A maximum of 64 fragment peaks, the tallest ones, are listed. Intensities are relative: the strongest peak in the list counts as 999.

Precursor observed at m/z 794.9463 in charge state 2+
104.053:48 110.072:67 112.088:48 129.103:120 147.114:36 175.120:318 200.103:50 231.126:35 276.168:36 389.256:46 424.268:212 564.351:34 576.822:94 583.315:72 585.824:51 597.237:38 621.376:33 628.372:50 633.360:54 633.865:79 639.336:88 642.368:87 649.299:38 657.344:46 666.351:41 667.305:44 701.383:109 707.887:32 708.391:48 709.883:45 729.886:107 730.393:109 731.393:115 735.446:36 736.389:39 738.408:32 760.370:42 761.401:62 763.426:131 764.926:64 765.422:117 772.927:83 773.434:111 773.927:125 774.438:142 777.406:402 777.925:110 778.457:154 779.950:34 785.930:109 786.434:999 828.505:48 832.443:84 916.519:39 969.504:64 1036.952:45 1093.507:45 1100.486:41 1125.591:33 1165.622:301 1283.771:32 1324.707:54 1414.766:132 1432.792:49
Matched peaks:
175.120 → y1 +R
761.401 → y7
832.443 → y8 +A
969.504 → y9 +H
1165.622 → y11 +PV
583.315 → y11^2+
709.883 → y13^2+ +PR
738.408 → y14^2+ +G
424.268 → b4
585.824 → b12^2+
642.368 → b13^2+ +L
1414.766 → b14 +M
707.887 → b14^2+
657.344 → y6-NH3
701.383 → y13-NH3^2+
729.886 → y14-NH3^2+
576.822 → b12-H2O^2+
633.360 → b13-H2O^2+
785.930 → prec-H2O^2+
786.434 → prec-NH3^2+
104.053 → immonium M
110.072 → immonium H
112.088 → immonium R-NH3
633.865 → b13-H2O^2+ isotope
708.391 → b14^2+ isotope
730.393 → y14-NH3^2+ isotope
Top candidate: IGPRPVHASGPTLMR
Conf.: 0.99
Modified residues: none
Elemental formula: C69H117N23O18S
Monoisotopic mass: 1587.8668 Da
Intensity explained: 55%
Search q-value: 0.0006
Protein's organism: Nitratidesulfovibrio vulgaris
Stretches of unproven order: P3-R4, P5-V6, S9-T12

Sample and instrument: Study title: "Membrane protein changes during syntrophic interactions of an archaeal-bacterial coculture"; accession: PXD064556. The study's record names Nitratidesulfovibrio vulgaris str. Hildenborough and Methanococcus maripaludis S2. Conditions of this sample: material: whole cells; medium: CCMA medium, anaerobic, 37 °C; time: stationary phase. Digestion of the proteins employed trypsin. Acquisition: HCD on Orbitrap Exploris 480.